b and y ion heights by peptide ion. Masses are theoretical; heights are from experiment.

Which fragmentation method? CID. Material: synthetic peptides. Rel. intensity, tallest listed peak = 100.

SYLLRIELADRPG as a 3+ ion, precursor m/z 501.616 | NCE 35
173.0921, 16 "y2+"; 251.1026, 1 "b2+"; 258.1323, 3 "y5++";
314.6743, 14 "y6++"; 317.1896, 3 "b5++"; 329.1932, 11 "y3+";
364.1867, 3 "b3+"; 373.7316, 37 "b6++"; 379.1956, 11 "y7++";
435.7376, 11 "y8++"; 438.2529, 63 "b7++"; 444.2201, 74 "y4+";
477.2708, 12 "b4+"; 494.7949, 26 "b8++"; 515.2573, 78 "y5+";
530.3135, 78 "b9++"; 570.3302, 3 "y10++"; 587.8270, 11 "b10++";
626.8723, 5 "y11++"; 628.3413, 30 "y6+"; 633.3719, 19 "b5+";
665.8775, 100 "b11++"; 714.4039, 10 "b12++"; 746.4559, 12 "b6+";
757.3839, 11 "y7+"; 870.4680, 4 "y8+"; 875.4985, 38 "b7+"

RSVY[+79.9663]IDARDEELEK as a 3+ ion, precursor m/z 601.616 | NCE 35
389.2395, 3 "y3+"; 495.2485, 100 "y8++"; 518.2820, 2 "y4+";
521.2475, 1 "b8++"; 578.7610, 3 "b9++"; 586.2385, 1 "b4+";
643.2823, 2 "b10++"; 647.3246, 2 "y5+"; 699.3226, 5 "b5+";
707.8036, 4 "b11++"; 762.3516, 2 "y6+"; 764.3456, 6 "b12++";
780.3531, 2 "y12++"; 814.3495, 42 "b6+"; 823.8691, 3 "y13++";
828.8669, 17 "b13++"

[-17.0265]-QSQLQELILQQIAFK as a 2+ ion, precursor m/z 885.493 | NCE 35
294.1812, 20 "y2+"; 327.1299, 10 "b3+"; 365.2183, 29 "y3+";
424.2554, 3 "y7++"; 440.2140, 14 "b4+"; 478.3024, 18 "y4+";
480.7975, 3 "y8++"; 537.3395, 6 "y9++"; 568.2725, 10 "b5+";
601.8608, 5 "y10++"; 606.3610, 34 "y5+"; 665.8901, 9 "y11++";
697.3151, 56 "b6+"; 722.4321, 33 "y12++"; 734.4196, 59 "y6+";
786.4614, 17 "y13++"; 810.3992, 65 "b7+"; 829.9774, 22 "y14++";
847.5036, 100 "y7+"; 923.4833, 84 "b8+"; 960.5877, 40 "y8+";
1036.5674, 53 "b9+"; 1073.6718, 28 "y9+"; 1164.6259, 8 "b10+";
1202.7144, 27 "y10+"; 1292.6844, 21 "b11+"; 1330.7729, 9 "y11+";
1405.7686, 46 "b12+"; 1443.8569, 2 "y12+"; 1476.8057, 36 "b13+";
1571.9155, 1 "y13+"; 1623.8740, 19 "b14+"

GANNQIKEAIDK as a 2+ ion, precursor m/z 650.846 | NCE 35
243.1088, 14 "b3+"; 262.1397, 29 "y2+"; 357.1517, 2 "b4+";
375.2238, 23 "y3+"; 446.2609, 33 "y4+"; 485.2103, 4 "b5+";
529.7957, 12 "y9++"; 575.3035, 53 "y5+"; 577.7936, 20 "b11++";
586.8171, 100 "y10++"; 598.2944, 6 "b6+"; 622.3357, 18 "y11++";
726.3893, 27 "b7+"; 816.4825, 2 "y7+"; 855.4319, 15 "b8+";
926.4690, 18 "b9+"; 1039.5531, 40 "b10+"; 1058.5841, 14 "y9+";
1154.5801, 17 "b11+"; 1172.6270, 3 "y10+"